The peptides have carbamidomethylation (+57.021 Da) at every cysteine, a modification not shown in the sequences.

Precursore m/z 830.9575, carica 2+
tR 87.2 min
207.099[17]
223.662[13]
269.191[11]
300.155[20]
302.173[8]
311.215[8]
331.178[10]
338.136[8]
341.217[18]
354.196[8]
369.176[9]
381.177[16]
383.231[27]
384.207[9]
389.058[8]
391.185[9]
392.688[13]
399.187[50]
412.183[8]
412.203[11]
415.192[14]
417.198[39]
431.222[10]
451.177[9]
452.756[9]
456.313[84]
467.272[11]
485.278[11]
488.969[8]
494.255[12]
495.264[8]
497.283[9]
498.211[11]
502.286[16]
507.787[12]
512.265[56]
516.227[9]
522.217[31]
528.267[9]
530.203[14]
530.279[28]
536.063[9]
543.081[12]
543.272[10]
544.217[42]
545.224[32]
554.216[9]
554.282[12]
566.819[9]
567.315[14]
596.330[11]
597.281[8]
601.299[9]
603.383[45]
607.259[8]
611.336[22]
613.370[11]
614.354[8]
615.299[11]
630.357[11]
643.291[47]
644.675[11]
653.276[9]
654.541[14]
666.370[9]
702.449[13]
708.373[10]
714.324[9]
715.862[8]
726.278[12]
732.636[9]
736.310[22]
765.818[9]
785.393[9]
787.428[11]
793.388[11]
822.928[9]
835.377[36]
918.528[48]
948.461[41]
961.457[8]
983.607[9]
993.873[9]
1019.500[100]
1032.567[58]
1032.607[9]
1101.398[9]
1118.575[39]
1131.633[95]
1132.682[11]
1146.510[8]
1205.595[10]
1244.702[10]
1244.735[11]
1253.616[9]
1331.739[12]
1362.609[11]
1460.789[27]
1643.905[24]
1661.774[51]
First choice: SLESIVNSEVFPVLK
Posterior probability: 99%
Lower-ranked matches: none in contention
Molecular formula: C76H125N17O24
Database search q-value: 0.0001
Protein's organism: Bos taurus
Precursor neutral mass: 1659.900 Da
Stretches of unproven order: S8-E9, P12-K15
Annotation: y4+ at 456.313, y5+ at 603.383, y6+ at 702.449, y8+ at 918.528, y9+ at 1032.567, y10+ at 1131.633, y11+ at 1244.702, y12+ at 1331.739, y12++ at 666.370, y13+ at 1460.789, y14++ at 787.428, b4+ at 417.198, b5+ at 530.279, b11+ at 1205.595, y9-H2O++ at 507.787, y11-NH3++ at 614.354, b4-H2O+ at 399.187, b5-H2O+ at 512.265, b6-H2O+ at 611.336, a3+ at 302.173, a5+ at 502.286
Apparently also in the isolation window: DLADEVALVDVMEDK/2 at m/z 831.40, with b3+ at 300.155, y4+ at 522.217, b5+ at 544.217, b6+ at 643.291, b7+ at 714.324, y6+ at 736.310, y7+ at 835.377, y8+ at 948.461, y9+ at 1019.500, y10+ at 1118.575

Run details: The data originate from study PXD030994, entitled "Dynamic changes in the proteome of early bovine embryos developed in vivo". Organism(s): Bos taurus. The sample: strain: Holstein (donor dams); material: pooled embryos; setting: developed in vivo; time: blastocyst. Enzymatic digestion was performed using trypsin. The mass spectrometer was timsTOF Pro.